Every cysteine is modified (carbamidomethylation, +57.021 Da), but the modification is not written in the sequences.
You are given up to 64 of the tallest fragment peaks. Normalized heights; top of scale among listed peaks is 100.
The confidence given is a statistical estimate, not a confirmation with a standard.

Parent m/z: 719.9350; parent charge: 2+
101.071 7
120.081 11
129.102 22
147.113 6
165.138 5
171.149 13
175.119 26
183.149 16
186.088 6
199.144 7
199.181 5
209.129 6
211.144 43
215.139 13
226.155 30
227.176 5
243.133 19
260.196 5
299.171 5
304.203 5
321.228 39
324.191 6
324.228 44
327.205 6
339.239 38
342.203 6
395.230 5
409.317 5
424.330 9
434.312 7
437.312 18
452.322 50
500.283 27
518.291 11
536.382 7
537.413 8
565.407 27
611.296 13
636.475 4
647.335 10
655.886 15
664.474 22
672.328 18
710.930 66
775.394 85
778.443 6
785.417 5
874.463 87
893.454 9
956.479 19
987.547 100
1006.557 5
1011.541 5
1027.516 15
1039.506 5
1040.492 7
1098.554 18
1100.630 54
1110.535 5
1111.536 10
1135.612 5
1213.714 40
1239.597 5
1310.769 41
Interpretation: KPLIIVGAETLER - very strong
Molecular formula: C65H115N17O19; Monoisotopic mass: 1437.8555 Da; Cleavages seen: 9 of 12; Organism: Psylliodes chrysocephalus; Precursor neutral mass: 1437.855 Da
Fragment ions:
101.071 7 ?
120.081 11 ?
129.102 22 ?
147.113 6 ?
165.138 5 ?
171.149 13 ?
175.119 26 y1
183.149 16 internal PL-CO
186.088 6 ?
199.144 7 ?
199.181 5 internal LI-CO
209.129 6 b2-NH3
211.144 43 internal PL
215.139 13 internal TL
226.155 30 b2
227.176 5 internal LI
243.133 19 internal LE
260.196 5 ?
299.171 5 ?
304.203 5 ?
321.228 39 b3-H2O
324.191 6 ?
324.228 44 b6-NH3^2
327.205 6 ?
339.239 38 b3
342.203 6 ?
395.230 5 ?
409.317 5 ?
424.330 9 a4
434.312 7 b4-H2O
437.312 18 internal PLII
452.322 50 b4
500.283 27 y4-H2O
518.291 11 y4
536.382 7 internal PLIIV
537.413 8 a5
565.407 27 b5
611.296 13 ?
636.475 4 ?
647.335 10 y5
655.886 15 y12^2
664.474 22 b6
672.328 18 ?
710.930 66 p-H2O^2
775.394 85 y7
778.443 6 ?
785.417 5 ?
874.463 87 y8
893.454 9 ?
956.479 19 ?
987.547 100 y9
1006.557 5 ?
1011.541 5 ?
1027.516 15 ?
1039.506 5 ?
1040.492 7 ?
1098.554 18 ?
1100.630 54 y10
1110.535 5 ?
1111.536 10 ?
1135.612 5 ?
1213.714 40 y11
1239.597 5 ?
1310.769 41 y12

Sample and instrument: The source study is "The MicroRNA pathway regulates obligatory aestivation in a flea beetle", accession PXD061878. The biological material was derived from Psylliodes chrysocephalus. The sample: material: whole body, adult females (pool of 4). The digest was prepared with trypsin. Instrument used: Q Exactive. Fragmentation used: HCD.